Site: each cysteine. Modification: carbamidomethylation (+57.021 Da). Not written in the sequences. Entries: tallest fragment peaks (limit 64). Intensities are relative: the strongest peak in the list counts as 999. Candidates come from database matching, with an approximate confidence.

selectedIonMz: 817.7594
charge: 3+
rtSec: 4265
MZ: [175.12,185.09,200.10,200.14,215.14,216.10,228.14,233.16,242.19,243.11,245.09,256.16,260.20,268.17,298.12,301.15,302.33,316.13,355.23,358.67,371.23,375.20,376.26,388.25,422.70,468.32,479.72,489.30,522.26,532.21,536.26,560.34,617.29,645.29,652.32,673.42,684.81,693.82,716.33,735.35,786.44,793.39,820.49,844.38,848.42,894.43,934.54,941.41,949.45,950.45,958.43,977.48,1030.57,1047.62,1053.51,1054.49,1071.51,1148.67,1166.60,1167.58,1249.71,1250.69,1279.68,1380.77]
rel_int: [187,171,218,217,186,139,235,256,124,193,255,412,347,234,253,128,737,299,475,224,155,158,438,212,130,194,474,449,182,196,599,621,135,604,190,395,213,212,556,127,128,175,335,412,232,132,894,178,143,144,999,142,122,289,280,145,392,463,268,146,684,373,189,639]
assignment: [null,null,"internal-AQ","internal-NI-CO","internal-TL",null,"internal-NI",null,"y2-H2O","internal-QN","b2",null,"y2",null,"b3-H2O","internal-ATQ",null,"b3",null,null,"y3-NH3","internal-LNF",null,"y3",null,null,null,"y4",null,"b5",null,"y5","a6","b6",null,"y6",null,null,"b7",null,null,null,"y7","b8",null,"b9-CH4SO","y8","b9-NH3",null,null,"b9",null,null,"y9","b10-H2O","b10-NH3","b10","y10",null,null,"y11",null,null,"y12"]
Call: M(+15.99)PASEIAQNIMTTLNFLATQLK
Est. probability: 95%
Molecular formula: C107H179N27O34S2
Theoretical neutral mass: 2450.2549 Da
Precursor error: +0.6 ppm
Measured neutral mass: 2450.256 Da
Order not fixed by the main ion series: M1-P2, S4-E5, L21-K22

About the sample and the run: Organism: Giardia duodenalis assemblage B. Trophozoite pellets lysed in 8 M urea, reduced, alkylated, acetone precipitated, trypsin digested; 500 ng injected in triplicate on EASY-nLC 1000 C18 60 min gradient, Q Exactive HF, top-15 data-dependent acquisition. Sample details: strain: WBC6; material: trophozoites; genotype: wild type (untransfected); medium: modified TYI-S-33. The protein sample was treated with trypsin for digestion. Note that the data were acquired on Q Exactive HF with HCD fragmentation.